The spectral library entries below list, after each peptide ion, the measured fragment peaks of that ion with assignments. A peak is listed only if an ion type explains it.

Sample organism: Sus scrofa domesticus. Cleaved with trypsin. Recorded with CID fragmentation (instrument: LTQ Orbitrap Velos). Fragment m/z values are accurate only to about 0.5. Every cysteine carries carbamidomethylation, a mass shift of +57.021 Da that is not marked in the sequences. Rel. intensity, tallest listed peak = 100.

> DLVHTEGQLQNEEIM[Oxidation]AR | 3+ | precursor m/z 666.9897
	[300.27,21] [a3]
	[393.27,31] [y3]
	[497.61,24] [b9++]
	[506.30,70] [y4]
	[560.31,49] [y9++]
	[635.40,56] [y5]
	[682.88,62] [b12++]
	[695.39,23] [b6]
	[747.68,47] [b13++]
	[764.45,47] [y6]
	[804.14,51] [b14++]
	[877.69,41] [b15++]
	[878.47,100] [y7]
	[880.40,67] [b8]
Conf.: very high